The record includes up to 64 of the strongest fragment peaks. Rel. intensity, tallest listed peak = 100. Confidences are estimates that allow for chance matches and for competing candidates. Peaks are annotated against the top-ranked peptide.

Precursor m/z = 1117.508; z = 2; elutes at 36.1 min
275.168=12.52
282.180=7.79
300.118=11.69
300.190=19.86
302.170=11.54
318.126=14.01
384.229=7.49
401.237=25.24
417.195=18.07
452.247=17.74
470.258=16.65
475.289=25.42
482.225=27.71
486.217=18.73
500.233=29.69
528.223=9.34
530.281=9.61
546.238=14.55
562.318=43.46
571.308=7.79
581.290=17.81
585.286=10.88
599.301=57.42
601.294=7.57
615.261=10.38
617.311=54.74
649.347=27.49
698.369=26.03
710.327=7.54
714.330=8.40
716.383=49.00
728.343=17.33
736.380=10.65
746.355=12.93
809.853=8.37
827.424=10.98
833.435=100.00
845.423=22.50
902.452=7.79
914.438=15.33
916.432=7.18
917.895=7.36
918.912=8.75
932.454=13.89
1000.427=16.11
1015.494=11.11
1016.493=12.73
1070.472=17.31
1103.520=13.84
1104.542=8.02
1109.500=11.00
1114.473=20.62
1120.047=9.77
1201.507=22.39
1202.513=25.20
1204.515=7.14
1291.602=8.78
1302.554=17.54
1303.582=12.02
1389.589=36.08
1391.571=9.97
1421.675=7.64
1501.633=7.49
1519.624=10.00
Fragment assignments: 275.168 is y2 | 475.289 is y4 | 562.318 is y5 | 649.347 is y6 | 736.380 is y7 | 833.435 is y8 | 1000.427 is y9 | 1114.473 is y10 | 1201.507 is y11 | 1302.554 is y12 | 1389.589 is y13 | 300.190 is b3 | 401.237 is b4 | 617.311 is b6 | 716.383 is b7 | 845.423 is b8 | 932.454 is b9 | 902.452 is y9-H3PO4 | 1016.493 is y10-H3PO4 | 1103.520 is y11-H3PO4 | 1291.602 is y13-H3PO4 | 918.912 is y18-H3PO4++ | 282.180 is b3-H2O | 470.258 is b5-H2O | 599.301 is b6-H2O | 698.369 is b7-H2O | 914.438 is b9-H2O | 1015.494 is b10-H2O | 1303.582 is b13-H3PO4 | 300.118 is int(TSE-H2O) | 302.170 is int(SIT) | 318.126 is int(TSE) | 417.195 is int(TSEV) | 1202.513 is y11 iso1
ID: VSITSEVESTSNS(+79.97)PSSSSLQK 99%
Monoisotopic mass: 2232.9999 Da | Protein match: Copper-transporting ATPase 1 (ATP7A, Q04656) | Protein positions: 345-365 | Organism: Homo sapiens | Observed mass: 2233.001 Da

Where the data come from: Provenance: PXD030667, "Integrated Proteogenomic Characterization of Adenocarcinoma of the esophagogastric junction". Sample: Homo sapiens. Proteolytic enzyme: trypsin. Data acquired on autoflex.